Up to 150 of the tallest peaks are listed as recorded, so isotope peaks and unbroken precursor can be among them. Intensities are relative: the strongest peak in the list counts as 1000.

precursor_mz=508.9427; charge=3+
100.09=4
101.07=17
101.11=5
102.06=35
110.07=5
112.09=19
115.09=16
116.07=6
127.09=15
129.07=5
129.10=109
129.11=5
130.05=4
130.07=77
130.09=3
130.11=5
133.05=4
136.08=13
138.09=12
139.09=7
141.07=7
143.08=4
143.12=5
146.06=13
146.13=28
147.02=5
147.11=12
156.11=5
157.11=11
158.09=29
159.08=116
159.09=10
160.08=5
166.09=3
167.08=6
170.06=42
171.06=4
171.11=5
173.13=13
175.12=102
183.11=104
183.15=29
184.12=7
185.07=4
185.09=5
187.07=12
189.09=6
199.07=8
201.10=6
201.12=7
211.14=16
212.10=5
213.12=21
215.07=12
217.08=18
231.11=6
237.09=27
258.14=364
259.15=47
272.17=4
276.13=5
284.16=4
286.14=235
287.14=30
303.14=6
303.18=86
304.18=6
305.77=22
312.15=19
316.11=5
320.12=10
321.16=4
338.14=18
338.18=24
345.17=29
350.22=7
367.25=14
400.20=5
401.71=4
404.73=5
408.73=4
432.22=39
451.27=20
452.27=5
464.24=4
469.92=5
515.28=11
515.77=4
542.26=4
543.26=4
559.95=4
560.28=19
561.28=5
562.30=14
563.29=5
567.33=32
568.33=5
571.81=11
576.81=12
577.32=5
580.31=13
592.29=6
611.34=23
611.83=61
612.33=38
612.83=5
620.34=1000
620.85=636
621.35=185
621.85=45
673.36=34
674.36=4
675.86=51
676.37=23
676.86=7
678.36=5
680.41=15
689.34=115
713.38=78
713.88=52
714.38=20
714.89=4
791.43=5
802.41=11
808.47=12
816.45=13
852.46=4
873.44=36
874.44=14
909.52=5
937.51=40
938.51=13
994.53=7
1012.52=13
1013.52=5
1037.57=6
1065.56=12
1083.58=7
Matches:
1. VE[Carbamidomethyl]PLRAELQEGAR (leaning)
2. [Carbamidomethyl]-VEPLRAELQEGAR (doubtful)
These differ only in where the modification sits.
Protein match: Apolipoprotein A-I (APOA1, P02647) | Taxon: Homo sapiens | Neutral mass: 1523.806 Da
Annotation (first sequence): 101.07 [Imm-Q]; 102.06 [Imm-E]; 112.09 [Imm-R-NH3]; 129.07 [int(GA)]; 129.11 [Imm-R]; 157.11 [y(1)-H2O]; 158.09 [y(1)-NH3]; 159.08 [int(EG-CO)]; 160.08 [int(EG-CO) iso1]; 175.12 [y(1)]; 183.15 [int(PL-CO)]; 187.07 [int(EG)]; 211.14 [int(PL)]; 258.14 [a(2)]; 259.15 [a(2) iso1]; 286.14 [b(2)]; 287.14 [b(2) iso1]; 303.18 [y(3)]; 304.18 [y(3) iso1]; 367.25 [int(PLR)]; 432.22 [y(4)]; 515.28 [y(9)++]; 515.77 [y(9)++ iso1]; 542.26 [y(5)-H2O]; 560.28 [y(5)]; 561.28 [y(5) iso1]; 567.33 [int(PLRAE)]; 568.33 [int(PLRAE) iso1]; 571.81 [y(10)++]; 611.34 [y(11)-H2O++]; 620.34 [y(11)++]; 620.85 [y(11)++ iso1]; 621.35 [y(11)++ iso2]; 621.85 [y(11)++ iso3]; 673.36 [y(6)]; 675.86 [b(12)++]; 676.37 [b(12)++ iso1]; 680.41 [int(PLRAEL)]; 713.38 [y(12)++]; 713.88 [y(12)++ iso1]; 714.38 [y(12)++ iso2]; 714.89 [y(12)++ iso3]; 802.41 [y(7)]; 852.46 [b(7)]; 873.44 [y(8)]; 874.44 [y(8) iso1]; 1012.52 [y(9)-NH3]; 1013.52 [y(9)-NH3 iso1]

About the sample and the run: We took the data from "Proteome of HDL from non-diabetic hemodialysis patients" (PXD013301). The sample derives from Homo sapiens. Conditions of this sample: material: HDL from plasma; clinical group: healthy control (potential kidney donor). Proteins were cut into peptides with trypsin. The mass spectrometer used for acquisition was Q Exactive.